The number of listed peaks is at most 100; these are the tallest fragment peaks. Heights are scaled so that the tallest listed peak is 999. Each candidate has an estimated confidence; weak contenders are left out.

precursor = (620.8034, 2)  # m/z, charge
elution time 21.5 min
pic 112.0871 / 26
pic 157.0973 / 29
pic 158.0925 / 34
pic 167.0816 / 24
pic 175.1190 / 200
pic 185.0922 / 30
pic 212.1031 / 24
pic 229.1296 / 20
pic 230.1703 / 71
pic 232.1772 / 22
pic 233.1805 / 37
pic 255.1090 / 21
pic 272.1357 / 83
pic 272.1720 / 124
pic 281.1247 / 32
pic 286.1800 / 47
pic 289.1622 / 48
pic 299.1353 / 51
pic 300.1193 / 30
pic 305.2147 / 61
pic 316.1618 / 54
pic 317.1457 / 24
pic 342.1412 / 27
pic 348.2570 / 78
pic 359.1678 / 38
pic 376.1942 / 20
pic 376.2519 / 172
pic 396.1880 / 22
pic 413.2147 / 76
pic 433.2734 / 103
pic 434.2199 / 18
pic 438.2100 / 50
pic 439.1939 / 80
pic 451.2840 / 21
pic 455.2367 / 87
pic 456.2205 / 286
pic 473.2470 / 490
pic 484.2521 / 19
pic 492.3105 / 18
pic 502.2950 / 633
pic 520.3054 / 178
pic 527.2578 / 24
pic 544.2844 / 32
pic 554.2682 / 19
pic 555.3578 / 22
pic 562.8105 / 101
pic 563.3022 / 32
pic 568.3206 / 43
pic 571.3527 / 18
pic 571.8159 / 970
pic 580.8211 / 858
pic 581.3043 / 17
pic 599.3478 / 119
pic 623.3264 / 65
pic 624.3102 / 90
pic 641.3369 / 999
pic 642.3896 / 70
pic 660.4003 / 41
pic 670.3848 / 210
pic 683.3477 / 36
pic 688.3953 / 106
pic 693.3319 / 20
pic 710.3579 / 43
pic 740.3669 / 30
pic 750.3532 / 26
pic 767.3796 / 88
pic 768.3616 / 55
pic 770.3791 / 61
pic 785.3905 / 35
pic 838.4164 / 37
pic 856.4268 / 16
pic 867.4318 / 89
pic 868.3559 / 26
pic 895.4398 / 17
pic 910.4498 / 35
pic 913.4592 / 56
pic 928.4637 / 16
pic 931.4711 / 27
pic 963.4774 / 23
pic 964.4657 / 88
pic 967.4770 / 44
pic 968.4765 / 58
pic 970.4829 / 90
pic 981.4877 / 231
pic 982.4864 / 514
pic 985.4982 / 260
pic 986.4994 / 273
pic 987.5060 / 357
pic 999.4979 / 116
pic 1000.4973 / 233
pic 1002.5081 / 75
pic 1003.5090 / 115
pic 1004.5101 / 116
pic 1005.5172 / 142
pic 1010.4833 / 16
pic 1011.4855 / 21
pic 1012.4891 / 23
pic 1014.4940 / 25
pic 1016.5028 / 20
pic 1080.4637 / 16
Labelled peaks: 175.1190 -> y1 +R, 289.1622 -> y2 +N, 376.1942 -> y3 +S, 473.2470 -> y4 +P, 544.2844 -> y5 +A, 641.3369 -> y6 +P, 376.2519 -> b1 +[TMTpro]-A, 433.2734 -> b2 +G, 768.3616 -> b5 +S[Phospho]PA, 158.0925 -> y1-NH3, 272.1357 -> y2-NH3, 359.1678 -> y3-NH3, 455.2367 -> y4-H2O, 456.2205 -> y4-NH3, 527.2578 -> y5-NH3, 623.3264 -> y6-H2O, 624.3102 -> y6-NH3, 710.3579 -> y7-H3PO4, 767.3796 -> y8-H3PO4, 502.2950 -> b3-H3PO4, 599.3478 -> b4-H3PO4, 670.3848 -> b5-H3PO4, 750.3532 -> b5-H2O, 348.2570 -> a1, 740.3669 -> a5, 571.8159 -> p-H3PO4^2, 157.0973 -> internal PS-CO, 167.0816 -> internal PS-H2O, 185.0922 -> internal PS, 281.1247 -> internal PSN-H2O, 299.1353 -> internal PSN, 112.0871 -> imm(R-NH3), 305.2147 -> whole tag
Top candidate: [TMTpro]-AGS[Phospho]PAPSNR
Reliability: 99%
PTMs: a TMTpro tag on the N-terminus and phosphorylation on S3
Chemical formula: C42[13C]7H83N14[15N]2O19P
Monoisotopic mass: 1239.5934 Da
Precursor error: -0.9 ppm
Bond coverage: 8 of 8
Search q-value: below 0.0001
From protein: Histone-lysine N-methyltransferase SETD2 (SETD2, Q9BYW2)
Protein positions: 612-620
Organism: Homo sapiens
Observed mass: 1239.592 Da

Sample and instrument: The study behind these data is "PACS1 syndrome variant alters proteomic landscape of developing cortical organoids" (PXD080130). The specimen is from Homo sapiens. Conditions of this sample: material: cortical organoids. The peptides result from digestion with trypsin. Acquisition: HCD on Orbitrap Fusion Lumos.